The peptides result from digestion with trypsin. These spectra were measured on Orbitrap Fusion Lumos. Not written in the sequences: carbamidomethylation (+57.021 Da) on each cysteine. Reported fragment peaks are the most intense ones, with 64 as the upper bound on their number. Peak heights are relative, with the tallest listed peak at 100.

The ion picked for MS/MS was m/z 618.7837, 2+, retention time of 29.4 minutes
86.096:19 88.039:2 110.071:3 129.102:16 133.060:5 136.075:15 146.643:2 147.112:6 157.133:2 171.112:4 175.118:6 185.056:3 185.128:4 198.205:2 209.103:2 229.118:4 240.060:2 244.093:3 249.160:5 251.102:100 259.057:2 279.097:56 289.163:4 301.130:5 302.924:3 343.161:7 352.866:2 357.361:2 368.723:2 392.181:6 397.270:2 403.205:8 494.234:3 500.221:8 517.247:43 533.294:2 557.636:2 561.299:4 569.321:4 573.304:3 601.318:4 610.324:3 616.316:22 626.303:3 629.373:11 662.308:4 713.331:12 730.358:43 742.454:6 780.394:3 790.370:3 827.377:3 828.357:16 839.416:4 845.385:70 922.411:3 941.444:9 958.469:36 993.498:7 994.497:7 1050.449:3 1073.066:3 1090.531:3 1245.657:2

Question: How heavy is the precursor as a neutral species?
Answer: 1235.553 Da [(m/z − 1.00728) × 2].

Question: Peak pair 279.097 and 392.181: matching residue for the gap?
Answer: A residue mass of 113.084, that of leucine or isoleucine (L/I), matches the observed gap of 113.084.

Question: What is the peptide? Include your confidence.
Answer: {"DYLDNVNNRN": "99%"}

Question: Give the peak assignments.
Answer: 86.096 immonium L/I, 88.039 a1, 133.060 y1, 136.075 immonium Y, 229.118 internal LD, 251.102 a2, 279.097 b2, 289.163 y2, 343.161 internal LDN, 392.181 b3, 403.205 y3, 500.221 y4-17, 517.247 y4, 616.316 y5, 713.331 y6-17, 730.358 y6, 827.377 y7-18, 828.357 y7-17, 845.385 y7, 941.444 y8-17, 958.469 y8

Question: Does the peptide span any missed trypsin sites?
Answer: Cleavage was missed after R9, for a total of 1.